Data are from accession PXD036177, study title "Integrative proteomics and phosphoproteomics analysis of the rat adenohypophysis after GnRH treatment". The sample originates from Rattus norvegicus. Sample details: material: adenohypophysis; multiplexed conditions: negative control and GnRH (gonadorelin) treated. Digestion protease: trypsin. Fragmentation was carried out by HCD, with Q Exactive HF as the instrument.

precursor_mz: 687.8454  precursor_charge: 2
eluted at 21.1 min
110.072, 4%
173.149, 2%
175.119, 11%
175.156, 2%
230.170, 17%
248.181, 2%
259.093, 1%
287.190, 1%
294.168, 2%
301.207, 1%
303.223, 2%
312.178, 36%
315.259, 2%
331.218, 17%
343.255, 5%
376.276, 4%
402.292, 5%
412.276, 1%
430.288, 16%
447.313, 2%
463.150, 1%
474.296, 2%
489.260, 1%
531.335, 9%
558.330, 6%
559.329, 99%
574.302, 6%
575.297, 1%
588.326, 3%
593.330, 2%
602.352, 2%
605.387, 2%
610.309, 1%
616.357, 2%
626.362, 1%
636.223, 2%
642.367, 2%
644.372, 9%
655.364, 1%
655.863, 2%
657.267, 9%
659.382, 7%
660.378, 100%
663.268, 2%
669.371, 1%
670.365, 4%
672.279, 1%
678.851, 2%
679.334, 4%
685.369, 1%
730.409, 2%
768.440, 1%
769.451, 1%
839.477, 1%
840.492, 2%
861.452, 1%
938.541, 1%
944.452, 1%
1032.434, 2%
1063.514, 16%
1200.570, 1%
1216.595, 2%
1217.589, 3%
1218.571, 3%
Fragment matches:
y1 +R	175.119
y2 +H	312.178
y8	1032.434
b1 +[TMT6plex]-I	343.255
b2 +M	474.296
b3 +Q	602.352
b4 +Q	730.409
b5 +M	861.452
b7 +SD	1063.514
b8 +H	1200.570
y2-H2O	294.168
a1	315.259
p-NH3++	679.334
immonium H	110.072
cleaved tag	230.170
Shortlist:
1) [TMT6plex]-IMQQMSDHR: almost certain, 99%
PTMs: a TMT 6/10/11-plex tag on the N-terminus
Formula: C53[13C]4H96N17[15N]O17S2
Monoisotopic mass: 1373.6747 Da
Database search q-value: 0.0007
Protein match: N(G),N(G)-dimethylarginine dimethylaminohydrolase 1 (Ddah1, O08557)
Residues: 200-208
Taxon: Rattus norvegicus